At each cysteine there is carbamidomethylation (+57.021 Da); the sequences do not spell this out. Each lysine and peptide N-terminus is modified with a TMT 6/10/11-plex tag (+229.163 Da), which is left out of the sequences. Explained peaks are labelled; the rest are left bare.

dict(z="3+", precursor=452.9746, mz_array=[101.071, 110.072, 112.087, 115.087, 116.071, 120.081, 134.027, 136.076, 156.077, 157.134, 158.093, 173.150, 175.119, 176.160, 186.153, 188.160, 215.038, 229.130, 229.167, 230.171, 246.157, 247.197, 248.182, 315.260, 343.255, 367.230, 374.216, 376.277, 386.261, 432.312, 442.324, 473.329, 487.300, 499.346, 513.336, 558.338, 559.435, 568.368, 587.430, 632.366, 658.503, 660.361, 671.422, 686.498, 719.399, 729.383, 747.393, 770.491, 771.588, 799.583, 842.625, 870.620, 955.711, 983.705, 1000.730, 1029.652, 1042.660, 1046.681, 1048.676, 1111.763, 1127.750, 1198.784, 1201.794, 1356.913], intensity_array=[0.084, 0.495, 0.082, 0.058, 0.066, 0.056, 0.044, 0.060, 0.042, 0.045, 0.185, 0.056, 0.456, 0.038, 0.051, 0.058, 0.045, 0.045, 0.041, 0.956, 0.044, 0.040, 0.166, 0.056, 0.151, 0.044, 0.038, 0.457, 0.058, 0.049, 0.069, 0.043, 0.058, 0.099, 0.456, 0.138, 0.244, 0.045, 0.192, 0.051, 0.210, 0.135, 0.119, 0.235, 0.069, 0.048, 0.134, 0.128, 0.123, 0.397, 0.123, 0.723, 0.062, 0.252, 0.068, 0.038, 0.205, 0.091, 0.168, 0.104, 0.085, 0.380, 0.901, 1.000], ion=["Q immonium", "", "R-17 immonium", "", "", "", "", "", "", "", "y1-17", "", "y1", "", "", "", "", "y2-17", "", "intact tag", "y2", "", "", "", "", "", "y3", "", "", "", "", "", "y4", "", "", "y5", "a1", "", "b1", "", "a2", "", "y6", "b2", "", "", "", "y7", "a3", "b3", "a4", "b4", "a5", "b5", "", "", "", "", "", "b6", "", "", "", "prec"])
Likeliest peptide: KVLALQAR - firm, 99%
PTMs: only the fixed ones
Chemical formula: C56[13C]8H115N15[15N]2O14
Theoretical neutral mass: 1355.9018 Da
Error: +0.1 ppm
Explained intensity: 53%
Bond coverage: 7 of 7
Source protein: SRSF protein kinase 1 (SRPK1, Q96SB4)
Residues: 4-11
Species: Homo sapiens
Stretches of unproven order: none

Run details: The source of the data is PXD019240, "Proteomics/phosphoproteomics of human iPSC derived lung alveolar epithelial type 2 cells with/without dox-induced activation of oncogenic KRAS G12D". Source species: Homo sapiens. Digestion enzyme: trypsin. Acquisition was done on Q Exactive HF-X. Fragment m/z values are singly charged equivalents where a charge could be assigned, and as recorded otherwise.